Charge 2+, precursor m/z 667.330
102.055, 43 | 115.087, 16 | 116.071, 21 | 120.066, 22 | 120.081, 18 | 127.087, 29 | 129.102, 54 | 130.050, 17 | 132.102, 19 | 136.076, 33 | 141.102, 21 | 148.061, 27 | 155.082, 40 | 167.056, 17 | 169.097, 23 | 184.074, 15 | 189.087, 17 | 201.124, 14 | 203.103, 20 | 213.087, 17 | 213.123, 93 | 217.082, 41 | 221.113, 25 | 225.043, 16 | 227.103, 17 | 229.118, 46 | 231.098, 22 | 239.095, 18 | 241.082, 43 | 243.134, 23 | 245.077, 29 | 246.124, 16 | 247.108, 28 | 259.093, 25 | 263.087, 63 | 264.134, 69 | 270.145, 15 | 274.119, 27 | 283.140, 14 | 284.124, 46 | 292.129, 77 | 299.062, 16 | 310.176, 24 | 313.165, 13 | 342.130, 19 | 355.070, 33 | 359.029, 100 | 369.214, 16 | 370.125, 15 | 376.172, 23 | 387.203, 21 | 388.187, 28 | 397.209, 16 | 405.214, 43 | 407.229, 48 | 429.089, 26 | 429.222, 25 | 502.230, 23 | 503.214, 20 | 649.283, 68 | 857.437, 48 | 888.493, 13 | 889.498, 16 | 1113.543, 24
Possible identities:
1) GPELVKDTGTDTT 90%
PTMs: none; Intensity explained: 15%; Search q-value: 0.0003; From protein: Microtubule-associated protein 6 (Map6, Q7TSJ2); Measured neutral mass: 1332.645 Da
Fragment ions:
102.055, 43 <y1-18> | 115.087, 16 <?> | 116.071, 21 <?> | 120.066, 22 <y1> | 120.081, 18 <?> | 127.087, 29 <a2> | 129.102, 54 <?> | 130.050, 17 <?> | 132.102, 19 <?> | 136.076, 33 <?> | 141.102, 21 <?> | 148.061, 27 <?> | 155.082, 40 <b2> | 167.056, 17 <?> | 169.097, 23 <?> | 184.074, 15 <?> | 189.087, 17 <?> | 201.124, 14 <?> | 203.103, 20 <y2-18> | 213.087, 17 <?> | 213.123, 93 <?> | 217.082, 41 <?> | 221.113, 25 <y2> | 225.043, 16 <?> | 227.103, 17 <?> | 229.118, 46 <?> | 231.098, 22 <?> | 239.095, 18 <?> | 241.082, 43 <?> | 243.134, 23 <?> | 245.077, 29 <?> | 246.124, 16 <?> | 247.108, 28 <?> | 259.093, 25 <?> | 263.087, 63 <?> | 264.134, 69 <?> | 270.145, 15 <?> | 274.119, 27 <?> | 283.140, 14 <?> | 284.124, 46 <b3> | 292.129, 77 <?> | 299.062, 16 <?> | 310.176, 24 <?> | 313.165, 13 <?> | 342.130, 19 <?> | 355.070, 33 <?> | 359.029, 100 <?> | 369.214, 16 <a4> | 370.125, 15 <?> | 376.172, 23 <?> | 387.203, 21 <?> | 388.187, 28 <?> | 397.209, 16 <b4> | 405.214, 43 <?> | 407.229, 48 <?> | 429.089, 26 <?> | 429.222, 25 <?> | 502.230, 23 <?> | 503.214, 20 <?> | 649.283, 68 <?> | 857.437, 48 <?> | 888.493, 13 <?> | 889.498, 16 <?> | 1113.543, 24 <b11>

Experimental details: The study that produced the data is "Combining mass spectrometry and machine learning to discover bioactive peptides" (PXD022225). Organism: Mus musculus. The sample: material: brain; strain: C57BL/KS; genotype: Lepr db/+; health: lean control; time: age 15 weeks. Take into account that no protease digestion was applied to these peptides. Precursor fragmentation: HCD.